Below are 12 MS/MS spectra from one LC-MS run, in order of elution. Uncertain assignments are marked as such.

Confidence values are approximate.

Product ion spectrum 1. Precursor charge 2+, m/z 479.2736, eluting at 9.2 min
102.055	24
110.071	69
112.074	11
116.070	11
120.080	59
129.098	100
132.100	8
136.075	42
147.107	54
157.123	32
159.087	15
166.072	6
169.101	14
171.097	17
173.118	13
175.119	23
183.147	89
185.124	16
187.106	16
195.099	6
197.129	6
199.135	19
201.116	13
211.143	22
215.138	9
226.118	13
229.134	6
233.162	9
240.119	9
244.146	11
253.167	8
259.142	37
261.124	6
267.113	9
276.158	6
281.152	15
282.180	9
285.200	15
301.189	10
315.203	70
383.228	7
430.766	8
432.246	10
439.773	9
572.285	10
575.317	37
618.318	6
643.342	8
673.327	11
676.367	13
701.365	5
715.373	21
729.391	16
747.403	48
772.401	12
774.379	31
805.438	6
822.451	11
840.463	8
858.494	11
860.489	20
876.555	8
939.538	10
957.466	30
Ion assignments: 315.203 -> y3 +PAK | 575.317 -> y5 +PY | 676.367 -> y6 +T | 747.403 -> y7 +A | 860.489 -> y8 +I | 211.143 -> b2 +PI | 282.180 -> b3 +A | 383.228 -> b4 +T | 643.342 -> b6 +PY | 729.391 -> y7-H2O | 183.147 -> a2 | 136.075 -> imm. Y
Interpretation: PIATPYPAK
Confidence in the match: 0.99

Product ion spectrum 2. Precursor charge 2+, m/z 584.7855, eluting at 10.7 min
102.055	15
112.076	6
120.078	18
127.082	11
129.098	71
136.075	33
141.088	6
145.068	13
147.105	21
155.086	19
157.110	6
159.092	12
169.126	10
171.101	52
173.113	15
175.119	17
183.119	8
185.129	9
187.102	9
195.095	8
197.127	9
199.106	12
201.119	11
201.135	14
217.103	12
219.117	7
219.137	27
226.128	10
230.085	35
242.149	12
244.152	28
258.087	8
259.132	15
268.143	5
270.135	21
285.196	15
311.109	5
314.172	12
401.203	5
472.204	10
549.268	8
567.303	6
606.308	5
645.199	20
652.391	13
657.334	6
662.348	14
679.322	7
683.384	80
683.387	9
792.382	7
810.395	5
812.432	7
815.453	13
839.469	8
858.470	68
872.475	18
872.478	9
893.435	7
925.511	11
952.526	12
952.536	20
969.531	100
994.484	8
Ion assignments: 175.119 -> y1 +R | 549.268 -> y5 | 662.348 -> y6 +L | 858.470 -> y8 +PV | 311.109 -> b2 +YM(ox) | 157.110 -> y1-H2O | 102.055 -> imm. E | 136.075 -> imm. Y
Interpretation: YM(ox)PVLTESGR
Confidence in the match: 0.60

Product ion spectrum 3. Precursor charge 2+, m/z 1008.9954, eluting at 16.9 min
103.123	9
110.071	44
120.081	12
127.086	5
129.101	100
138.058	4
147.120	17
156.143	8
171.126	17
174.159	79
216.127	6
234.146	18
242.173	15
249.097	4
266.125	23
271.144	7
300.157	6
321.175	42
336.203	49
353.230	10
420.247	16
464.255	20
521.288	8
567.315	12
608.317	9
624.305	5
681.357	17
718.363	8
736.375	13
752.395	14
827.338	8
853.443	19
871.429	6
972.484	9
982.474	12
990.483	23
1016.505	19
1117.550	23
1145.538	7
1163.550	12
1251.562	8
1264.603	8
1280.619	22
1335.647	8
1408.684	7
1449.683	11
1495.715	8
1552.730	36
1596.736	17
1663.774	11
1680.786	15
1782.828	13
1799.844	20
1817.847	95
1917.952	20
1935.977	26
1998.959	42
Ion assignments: 234.146 -> y2 +SK | 321.175 -> y3 +S | 420.247 -> y4 +V | 567.315 -> y5 +F | 681.357 -> y6 +N | 752.395 -> y7 +A | 853.443 -> y8 +T | 1016.505 -> y9 +Y | 1117.550 -> y10 +T | 1280.619 -> y11 +Y | 1408.684 -> y12 +Q | 1495.715 -> y13 +S | 1552.730 -> y14 +G | 1680.786 -> y15 +Q | 1817.847 -> y16 +H | 336.203 -> b3 +VVH | 464.255 -> b4 +Q | 521.288 -> b5 +G | 608.317 -> b6 +S | 736.375 -> b7 +Q | 1163.550 -> b10 +YTY | 1264.603 -> b11 +T | 1335.647 -> b12 +A | 1449.683 -> b13 +N | 1596.736 -> b14 +F | 1782.828 -> b16 +VS | 129.101 -> y1-H2O | 1663.774 -> y15-NH3 | 1799.844 -> y16-H2O | 718.363 -> b7-H2O | 982.474 -> b9-H2O | 1145.538 -> b10-H2O | 266.125 -> internal HQ | 110.071 -> imm. H | 120.081 -> imm. F
Interpretation: VVHQGSQYTYTANFVSSK as its M+1 isotope
Confidence in the match: 0.99

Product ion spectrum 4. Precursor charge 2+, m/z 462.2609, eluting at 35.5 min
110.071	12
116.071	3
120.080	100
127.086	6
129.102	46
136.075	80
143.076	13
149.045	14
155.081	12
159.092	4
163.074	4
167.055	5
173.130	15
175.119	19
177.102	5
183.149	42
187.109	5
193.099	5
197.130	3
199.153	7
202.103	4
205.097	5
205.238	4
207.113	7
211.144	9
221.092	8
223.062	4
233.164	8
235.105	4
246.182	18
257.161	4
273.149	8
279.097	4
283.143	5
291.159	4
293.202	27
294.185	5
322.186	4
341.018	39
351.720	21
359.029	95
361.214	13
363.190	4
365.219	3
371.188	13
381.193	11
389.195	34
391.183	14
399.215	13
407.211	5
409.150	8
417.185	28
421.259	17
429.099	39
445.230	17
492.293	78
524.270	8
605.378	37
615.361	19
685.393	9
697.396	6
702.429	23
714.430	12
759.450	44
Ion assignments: 175.119 -> y1 +R | 421.259 -> y3 +FV | 492.293 -> y4 +A | 605.378 -> y5 +I | 702.429 -> y6 +P | 351.720 -> y6²⁺ | 759.450 -> y7 +G | 221.092 -> b2 +YG | 257.161 -> y2-NH3 | 193.099 -> a2 | 120.080 -> imm. F | 136.075 -> imm. Y
Interpretation: YGPIAFVR as its M+1 isotope
Confidence in the match: 0.99

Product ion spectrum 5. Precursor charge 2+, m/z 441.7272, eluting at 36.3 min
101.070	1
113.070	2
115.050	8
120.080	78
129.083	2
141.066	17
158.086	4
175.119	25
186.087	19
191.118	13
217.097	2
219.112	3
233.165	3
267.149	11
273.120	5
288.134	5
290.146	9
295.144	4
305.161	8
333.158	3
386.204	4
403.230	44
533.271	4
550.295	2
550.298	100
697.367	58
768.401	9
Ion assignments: 175.119 -> y1 +R | 290.146 -> y2 +D | 403.230 -> y3 +L | 550.298 -> y4 +F | 697.367 -> y5 +F | 768.401 -> y6 +A | 115.050 -> b2 +GG | 186.087 -> b3 +A | 333.158 -> b4 +F | 273.120 -> y2-NH3 | 386.204 -> y3-NH3 | 533.271 -> y4-NH3 | 305.161 -> a4 | 191.118 -> internal AF-CO | 219.112 -> internal AF | 267.149 -> internal FF-CO | 295.144 -> internal FF | 120.080 -> imm. F
Interpretation: GGAFFLDR
Confidence in the match: 0.99

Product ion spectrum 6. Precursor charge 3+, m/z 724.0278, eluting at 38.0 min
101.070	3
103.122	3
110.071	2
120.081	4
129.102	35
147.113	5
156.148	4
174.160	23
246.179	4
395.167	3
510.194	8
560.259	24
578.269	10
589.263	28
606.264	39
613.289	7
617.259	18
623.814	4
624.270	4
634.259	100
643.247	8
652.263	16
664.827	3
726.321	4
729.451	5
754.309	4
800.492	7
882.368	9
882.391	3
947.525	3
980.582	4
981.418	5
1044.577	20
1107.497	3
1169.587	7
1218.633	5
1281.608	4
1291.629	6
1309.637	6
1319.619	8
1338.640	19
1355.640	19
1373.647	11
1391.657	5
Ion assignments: 147.113 -> y1 +K | 246.179 -> y2 +V | 729.451 -> y7 | 800.492 -> y8 +A | 947.525 -> y9 +M(ox) | 1044.577 -> y10 +P | 395.167 -> b4 | 510.194 -> b5 +D | 754.309 -> b7 +PF | 882.368 -> b8 +Q | 129.102 -> y1-H2O | 980.582 -> y10-CH4SO | 1107.497 -> b11-H2O | 726.321 -> a7 | 101.070 -> imm. Q | 110.071 -> imm. H | 120.081 -> imm. F
Interpretation: ADAHDPFQVGSPM(ox)AGVVVEVK as its M+1 isotope
Confidence in the match: 0.95

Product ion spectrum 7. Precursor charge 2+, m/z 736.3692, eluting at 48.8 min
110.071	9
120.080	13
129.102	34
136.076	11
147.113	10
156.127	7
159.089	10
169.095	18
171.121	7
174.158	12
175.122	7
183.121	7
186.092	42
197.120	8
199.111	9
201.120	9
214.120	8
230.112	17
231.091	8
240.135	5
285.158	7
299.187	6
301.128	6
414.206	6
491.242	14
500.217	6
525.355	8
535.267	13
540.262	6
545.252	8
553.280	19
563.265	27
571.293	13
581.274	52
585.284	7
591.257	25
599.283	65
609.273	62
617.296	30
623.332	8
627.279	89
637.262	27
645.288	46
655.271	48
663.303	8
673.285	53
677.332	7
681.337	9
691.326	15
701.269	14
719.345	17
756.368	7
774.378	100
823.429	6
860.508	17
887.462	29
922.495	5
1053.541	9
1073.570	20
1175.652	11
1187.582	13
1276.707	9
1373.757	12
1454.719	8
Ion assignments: 147.113 -> y1 +K | 491.242 -> y4 +SEQ | 677.332 -> y5 +W | 774.378 -> y6 +P | 887.462 -> y7 +L | 1187.582 -> y9 +NW | 285.158 -> b3 +ANV | 585.284 -> b5 +NW | 129.102 -> y1-H2O | 756.368 -> y6-H2O | 681.337 -> b6-NH3
Interpretation: ANVNWLPWSEQK
Confidence in the match: 0.99

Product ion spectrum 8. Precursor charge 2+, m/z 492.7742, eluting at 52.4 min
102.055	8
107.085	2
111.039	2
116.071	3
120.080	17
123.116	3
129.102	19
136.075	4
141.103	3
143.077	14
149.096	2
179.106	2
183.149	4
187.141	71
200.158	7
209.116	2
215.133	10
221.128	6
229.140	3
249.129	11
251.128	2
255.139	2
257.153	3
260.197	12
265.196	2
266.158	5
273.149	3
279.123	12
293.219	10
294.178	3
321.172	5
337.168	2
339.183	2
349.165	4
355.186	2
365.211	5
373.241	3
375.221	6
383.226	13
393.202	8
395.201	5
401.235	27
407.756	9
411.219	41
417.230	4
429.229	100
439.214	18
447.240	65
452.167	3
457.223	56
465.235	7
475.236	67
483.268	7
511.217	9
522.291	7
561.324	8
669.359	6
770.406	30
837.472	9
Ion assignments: 260.197 -> y2 +LK | 375.221 -> y3 +D | 522.291 -> y4 +F | 669.359 -> y5 +F | 770.406 -> y6 +T | 129.102 -> y1-H2O | 187.141 -> a2 | 120.080 -> imm. F
Interpretation: TITFFDLK
Confidence in the match: 0.90

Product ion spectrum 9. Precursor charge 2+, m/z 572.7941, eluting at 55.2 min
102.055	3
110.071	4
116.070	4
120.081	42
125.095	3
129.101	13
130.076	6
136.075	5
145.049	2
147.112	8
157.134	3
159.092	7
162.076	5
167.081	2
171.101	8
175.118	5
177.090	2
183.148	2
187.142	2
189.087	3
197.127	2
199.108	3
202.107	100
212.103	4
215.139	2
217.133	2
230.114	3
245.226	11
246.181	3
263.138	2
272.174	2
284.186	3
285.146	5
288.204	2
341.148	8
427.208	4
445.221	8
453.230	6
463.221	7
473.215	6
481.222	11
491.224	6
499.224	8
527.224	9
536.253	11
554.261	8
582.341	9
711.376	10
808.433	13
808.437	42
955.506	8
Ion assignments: 175.118 -> y1 +R | 288.204 -> y2 +I | 582.341 -> y4 +FF | 711.376 -> y5 +E | 808.437 -> y6 +P | 955.506 -> y7 +F | 189.087 -> b2 +ST | 102.055 -> imm. E | 120.081 -> imm. F
Interpretation: STFPEFFIR as its M+1 isotope
Confidence in the match: 0.99

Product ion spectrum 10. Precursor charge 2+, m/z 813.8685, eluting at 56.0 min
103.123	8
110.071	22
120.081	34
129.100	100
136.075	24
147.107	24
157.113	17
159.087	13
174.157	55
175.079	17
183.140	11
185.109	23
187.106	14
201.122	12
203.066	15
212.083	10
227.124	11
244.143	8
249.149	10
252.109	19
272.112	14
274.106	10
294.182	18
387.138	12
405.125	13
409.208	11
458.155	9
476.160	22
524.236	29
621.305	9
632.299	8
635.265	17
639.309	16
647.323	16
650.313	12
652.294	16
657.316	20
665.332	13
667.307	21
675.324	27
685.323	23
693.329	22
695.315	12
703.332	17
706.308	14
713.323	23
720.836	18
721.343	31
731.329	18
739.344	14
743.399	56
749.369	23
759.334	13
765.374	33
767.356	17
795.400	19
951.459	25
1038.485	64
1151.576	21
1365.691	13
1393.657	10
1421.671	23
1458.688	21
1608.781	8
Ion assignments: 294.182 -> y2 +FK | 409.208 -> y3 +D | 524.236 -> y4 +N(deam) | 652.294 -> y5 +Q | 765.374 -> y6 +L | 951.459 -> y7 +W | 1038.485 -> y8 +S | 1151.576 -> y9 +I | 203.066 -> b2 +DS | 405.125 -> b4 +SD | 476.160 -> b5 +A | 635.265 -> y5-NH3 | 458.155 -> b5-H2O | 274.106 -> internal SDA | 120.081 -> imm. F
Interpretation: DSSDAISWLQN(deam)DFK
Confidence in the match: 0.99

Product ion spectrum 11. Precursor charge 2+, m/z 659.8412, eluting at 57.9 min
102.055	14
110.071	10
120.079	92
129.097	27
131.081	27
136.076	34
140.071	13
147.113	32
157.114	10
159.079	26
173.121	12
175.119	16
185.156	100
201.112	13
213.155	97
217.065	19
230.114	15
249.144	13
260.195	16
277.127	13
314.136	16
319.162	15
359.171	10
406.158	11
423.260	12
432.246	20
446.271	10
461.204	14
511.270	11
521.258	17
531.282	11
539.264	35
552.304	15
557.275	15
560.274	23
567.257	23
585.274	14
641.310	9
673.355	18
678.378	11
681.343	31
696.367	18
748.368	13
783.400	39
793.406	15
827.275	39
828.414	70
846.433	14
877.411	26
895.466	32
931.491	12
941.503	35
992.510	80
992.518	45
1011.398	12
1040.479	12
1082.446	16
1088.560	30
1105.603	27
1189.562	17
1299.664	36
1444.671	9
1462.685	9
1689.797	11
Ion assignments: 147.113 -> y1 +K | 260.195 -> y2 +L | 423.260 -> y3 +Y | 552.304 -> y4 +E | 681.343 -> y5 +E | 828.414 -> y6 +F | 941.503 -> y7 +L | 1088.560 -> y8 +F | 230.114 -> b2 +QT | 359.171 -> b3-H2O | 748.368 -> b6-H2O | 877.411 -> b7-H2O | 1040.479 -> b8-H2O | 406.158 -> internal FEE | 102.055 -> imm. E | 120.079 -> imm. F | 136.076 -> imm. Y
Interpretation: QTFLFEEYLK as its M+1 isotope
Confidence in the match: 0.99

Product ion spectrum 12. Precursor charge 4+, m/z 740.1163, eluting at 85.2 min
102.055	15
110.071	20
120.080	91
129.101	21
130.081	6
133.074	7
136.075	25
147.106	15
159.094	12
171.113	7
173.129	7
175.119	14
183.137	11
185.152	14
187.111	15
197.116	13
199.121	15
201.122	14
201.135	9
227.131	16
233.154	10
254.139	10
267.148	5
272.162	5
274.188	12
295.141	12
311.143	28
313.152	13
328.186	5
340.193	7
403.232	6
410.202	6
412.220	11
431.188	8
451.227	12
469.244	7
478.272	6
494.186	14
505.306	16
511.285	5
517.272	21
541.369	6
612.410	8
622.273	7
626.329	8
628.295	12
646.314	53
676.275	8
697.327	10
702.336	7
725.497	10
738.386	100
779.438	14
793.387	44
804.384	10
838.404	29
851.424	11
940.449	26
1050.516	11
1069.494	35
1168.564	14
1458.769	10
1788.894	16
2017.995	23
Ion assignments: 175.119 -> y1 +R | 274.188 -> y2 +V | 403.232 -> y3 +E | 517.272 -> y4 +N | 646.314 -> y5 +E | 793.387 -> y6 +F | 940.449 -> y7 +F | 1069.494 -> y8 +E | 1168.564 -> y9 +V | 469.244 -> b5 | 838.404 -> b17²⁺ | 1788.894 -> b18 +L | 628.295 -> y5-H2O | 1050.516 -> y18-H2O²⁺ | 451.227 -> b5-H2O | 129.101 -> a2 | 171.113 -> internal AV | 173.129 -> internal SI-CO | 201.122 -> internal SI | 272.162 -> internal SIA | 295.141 -> internal PNT-H2O | 313.152 -> internal PNT | 410.202 -> internal PNTP | 102.055 -> imm. E | 110.071 -> imm. H | 120.080 -> imm. F
Interpretation: VGPNTPSDAVSQSIAHNLVEFFENEVR as its M+1 isotope
Confidence in the match: 0.90

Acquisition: Protein digestion was performed with trypsin.